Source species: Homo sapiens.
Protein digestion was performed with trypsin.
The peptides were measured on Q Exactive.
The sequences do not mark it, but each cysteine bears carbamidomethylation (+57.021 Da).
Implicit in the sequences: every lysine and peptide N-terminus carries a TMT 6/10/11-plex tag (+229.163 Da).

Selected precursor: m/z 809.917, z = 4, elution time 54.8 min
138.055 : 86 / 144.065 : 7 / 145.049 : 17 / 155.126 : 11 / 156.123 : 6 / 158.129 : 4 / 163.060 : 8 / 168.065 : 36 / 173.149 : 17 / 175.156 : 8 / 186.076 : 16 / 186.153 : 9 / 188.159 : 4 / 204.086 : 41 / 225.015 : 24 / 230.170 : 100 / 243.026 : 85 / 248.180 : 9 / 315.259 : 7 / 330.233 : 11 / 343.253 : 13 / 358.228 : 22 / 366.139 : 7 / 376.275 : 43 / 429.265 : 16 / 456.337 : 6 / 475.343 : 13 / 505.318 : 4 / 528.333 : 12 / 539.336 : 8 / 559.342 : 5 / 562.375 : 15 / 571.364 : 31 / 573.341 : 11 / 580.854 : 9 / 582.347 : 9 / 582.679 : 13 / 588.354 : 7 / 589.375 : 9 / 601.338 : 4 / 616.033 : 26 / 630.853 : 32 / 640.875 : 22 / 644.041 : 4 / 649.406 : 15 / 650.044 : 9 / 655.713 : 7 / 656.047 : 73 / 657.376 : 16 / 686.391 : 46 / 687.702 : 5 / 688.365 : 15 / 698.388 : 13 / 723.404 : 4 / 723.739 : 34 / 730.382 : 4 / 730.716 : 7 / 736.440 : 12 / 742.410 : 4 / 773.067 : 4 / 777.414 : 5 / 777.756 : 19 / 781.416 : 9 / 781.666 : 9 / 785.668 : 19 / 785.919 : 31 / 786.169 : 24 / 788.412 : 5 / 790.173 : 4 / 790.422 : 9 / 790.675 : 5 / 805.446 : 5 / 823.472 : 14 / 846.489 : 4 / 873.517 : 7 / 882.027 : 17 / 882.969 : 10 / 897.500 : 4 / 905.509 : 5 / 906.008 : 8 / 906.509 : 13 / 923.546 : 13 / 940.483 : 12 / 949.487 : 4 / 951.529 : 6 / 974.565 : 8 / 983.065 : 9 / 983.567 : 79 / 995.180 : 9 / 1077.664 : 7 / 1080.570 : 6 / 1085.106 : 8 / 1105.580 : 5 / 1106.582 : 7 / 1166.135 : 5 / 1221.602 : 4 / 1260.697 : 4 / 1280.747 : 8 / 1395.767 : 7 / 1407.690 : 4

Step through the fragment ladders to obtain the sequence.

For precursor m/z 809.917 and charge 4+: neutral mass 3235.639 Da.

The y-ion series, read from the C-terminus, with a start of 19.018 (water plus a proton):
y1 376.275: +357.257 = K(+229.16)
y2 475.343: +99.068 = V
y3 562.375: +87.032 = S
y4 649.406: +87.031 = S
y5 736.440: +87.034 = S
y6 823.472: +87.032 = S
y7 951.529: +128.057 = Q
y8 1080.570: +129.041 = E
What remains between the final y ion and the whole peptide (MH+)? 2156.08 = a gap, left open

The b ladder begins at 1.007 (a proton) and is read from the N-terminus:
b1 358.228: +357.221 = Q with the terminal +229.16
b2 429.265: +71.037 = A
b3 528.333: +99.068 = V
b4 657.376: +129.043 = E
b5 788.412: +131.036 = M

Joining the ladders at b 788.412 and y 1080.570: 1368.67 = a gap, left open

Together the steps give QAVEM[1368.67 Da]EQSSSSVK, with each open stretch written as its mass.

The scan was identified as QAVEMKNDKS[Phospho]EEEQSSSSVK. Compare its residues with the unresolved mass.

The gap of 1368.67 is K[TMT6plex]NDK[TMT6plex]S[Phospho]EE, calculated 1368.669.
The whole peptide comes to 3235.645 Da, against 3235.639 measured.

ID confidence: high, 98%
Matched peaks:
  230.170 intact tag
  330.233 a1
  358.228 b1
  376.275 y1
  429.265 b2
  475.343 y2
  528.333 b3
  562.375 y3
  573.341 b6 2+
  649.406 y4
  657.376 b4
  736.440 y5
  788.412 b5
  823.472 y6
  882.969 y12-H3PO4 2+
  940.483 y13-H3PO4 2+
  951.529 y7
  1080.570 y8